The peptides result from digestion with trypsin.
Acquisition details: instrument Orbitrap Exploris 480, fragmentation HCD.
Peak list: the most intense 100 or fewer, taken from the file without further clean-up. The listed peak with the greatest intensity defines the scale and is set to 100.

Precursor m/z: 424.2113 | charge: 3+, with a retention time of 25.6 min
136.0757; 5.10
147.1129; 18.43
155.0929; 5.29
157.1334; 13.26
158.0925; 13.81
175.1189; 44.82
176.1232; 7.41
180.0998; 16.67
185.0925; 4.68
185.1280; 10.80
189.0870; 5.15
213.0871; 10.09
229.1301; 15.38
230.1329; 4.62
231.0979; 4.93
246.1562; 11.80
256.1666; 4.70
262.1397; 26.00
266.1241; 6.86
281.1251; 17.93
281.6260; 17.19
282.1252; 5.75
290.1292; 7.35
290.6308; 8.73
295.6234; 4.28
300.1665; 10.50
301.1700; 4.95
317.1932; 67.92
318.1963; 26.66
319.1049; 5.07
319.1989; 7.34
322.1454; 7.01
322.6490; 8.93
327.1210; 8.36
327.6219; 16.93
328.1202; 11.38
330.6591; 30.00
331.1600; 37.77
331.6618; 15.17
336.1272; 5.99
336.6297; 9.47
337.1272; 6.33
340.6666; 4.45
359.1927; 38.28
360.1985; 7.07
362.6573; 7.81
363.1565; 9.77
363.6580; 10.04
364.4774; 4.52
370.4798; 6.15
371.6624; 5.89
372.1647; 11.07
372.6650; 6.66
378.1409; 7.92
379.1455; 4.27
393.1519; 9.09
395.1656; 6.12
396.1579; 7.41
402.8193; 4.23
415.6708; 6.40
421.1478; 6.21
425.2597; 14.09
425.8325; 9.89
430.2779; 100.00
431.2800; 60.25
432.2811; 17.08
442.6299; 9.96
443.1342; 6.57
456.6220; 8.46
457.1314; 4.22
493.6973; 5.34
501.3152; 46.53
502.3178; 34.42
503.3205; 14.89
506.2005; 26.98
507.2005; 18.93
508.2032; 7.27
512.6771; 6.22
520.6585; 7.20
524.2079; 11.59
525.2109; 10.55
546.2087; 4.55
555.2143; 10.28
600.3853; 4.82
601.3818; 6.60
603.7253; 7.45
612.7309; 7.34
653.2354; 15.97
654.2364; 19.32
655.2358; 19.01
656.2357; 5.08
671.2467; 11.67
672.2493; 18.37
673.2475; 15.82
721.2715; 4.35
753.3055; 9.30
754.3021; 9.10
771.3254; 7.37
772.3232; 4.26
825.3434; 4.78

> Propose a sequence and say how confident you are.
EEHQM[+15.9949]VAIAAR
How sure: very strong
Next best: nothing close

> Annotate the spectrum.
158.0925 -> y1-NH3, 175.1189 -> y1, 176.1232 -> y1 iso1, 229.1301 -> y2-NH3, 230.1329 -> y2-NH3 iso1, 231.0979 -> a2, 246.1562 -> y2, 256.1666 -> internal-AIA, 300.1665 -> y3-NH3, 301.1700 -> y3-NH3 iso1, 317.1932 -> y3, 318.1963 -> y3 iso1, 319.1989 -> y3 iso2, 327.1210 -> b5-H2O++, 336.1272 -> b5++, 378.1409 -> b3-H2O, 379.1455 -> b3-H2O iso1, 395.1656 -> internal-EHQ, 430.2779 -> y4, 431.2800 -> y4 iso1, 432.2811 -> y4 iso2, 501.3152 -> y5, 506.2005 -> b4-H2O, 507.2005 -> b4-H2O iso1, 508.2032 -> b4-H2O iso2, 524.2079 -> b4, 600.3853 -> y6, 653.2354 -> b5-H2O, 671.2467 -> b5

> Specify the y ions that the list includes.
y1, y2, y3, y4, y5 and y6.

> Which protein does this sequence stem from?
Trans-1,2-dihydrobenzene-1,2-diol dehydrogenase (RvY_10670-1, A0A1D1VDI1, Ramazzottius varieornatus), residues 69 to 79.